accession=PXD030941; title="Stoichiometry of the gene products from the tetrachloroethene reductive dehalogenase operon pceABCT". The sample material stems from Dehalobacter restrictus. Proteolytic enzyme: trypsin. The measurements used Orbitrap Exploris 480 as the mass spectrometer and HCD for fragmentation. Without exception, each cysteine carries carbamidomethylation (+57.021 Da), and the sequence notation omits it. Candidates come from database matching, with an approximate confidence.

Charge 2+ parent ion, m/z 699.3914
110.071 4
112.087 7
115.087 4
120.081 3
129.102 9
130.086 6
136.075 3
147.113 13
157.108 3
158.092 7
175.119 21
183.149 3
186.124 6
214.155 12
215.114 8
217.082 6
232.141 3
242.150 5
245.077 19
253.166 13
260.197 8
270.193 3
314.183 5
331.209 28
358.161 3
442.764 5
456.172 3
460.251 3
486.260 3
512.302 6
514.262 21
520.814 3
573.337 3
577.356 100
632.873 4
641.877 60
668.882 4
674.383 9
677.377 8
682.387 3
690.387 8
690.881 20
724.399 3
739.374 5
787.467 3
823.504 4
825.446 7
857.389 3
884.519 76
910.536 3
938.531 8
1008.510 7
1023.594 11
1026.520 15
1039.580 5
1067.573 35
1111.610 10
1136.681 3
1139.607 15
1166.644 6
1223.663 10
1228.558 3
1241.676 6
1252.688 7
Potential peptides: {"DEIRPITIEVGR": "99%"}
Elemental formula: C60H104N18O20; Theoretical neutral mass: 1396.7674 Da; Mass error: +0.6 ppm; Intensity explained: 74%; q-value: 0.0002; Protein match: Polyribonucleotide nucleotidyltransferase (pnp, A0A857DHG3); Protein positions: 327-338; Neutral mass: 1396.768 Da; Residues the ladder does not order: none
Interpreted peaks:
110.071 4 ?
112.087 7 immonium R-NH3
115.087 4 ?
120.081 3 ?
129.102 9 ?
130.086 6 ?
136.075 3 ?
147.113 13 ?
157.108 3 y1-H2O
158.092 7 y1-NH3
175.119 21 y1
183.149 3 ?
186.124 6 ?
214.155 12 ?
215.114 8 y2-NH3
217.082 6 a2
232.141 3 y2
242.150 5 ?
245.077 19 b2
253.166 13 ?
260.197 8 ?
270.193 3 internal-IR
314.183 5 y3-NH3
331.209 28 y3
358.161 3 b3
442.764 5 y8++
456.172 3 ?
460.251 3 y4
486.260 3 ?
512.302 6 y9-NH3++
514.262 21 b4
520.814 3 y9++
573.337 3 y5
577.356 100 y10++
632.873 4 y11-H2O++
641.877 60 y11++
668.882 4 ?
674.383 9 y6
677.377 8 ?
682.387 3 ?
690.387 8 precursor-H2O++
690.881 20 precursor-NH3++
724.399 3 b6
739.374 5 ?
787.467 3 y7
823.504 4 ?
825.446 7 b7
857.389 3 ?
884.519 76 y8
910.536 3 a8
938.531 8 b8
1008.510 7 ?
1023.594 11 y9-NH3
1026.520 15 ?
1039.580 5 a9
1067.573 35 b9
1111.610 10 ?
1136.681 3 y10-NH3
1139.607 15 ?
1166.644 6 b10
1223.663 10 b11
1228.558 3 ?
1241.676 6 ?
1252.688 7 ?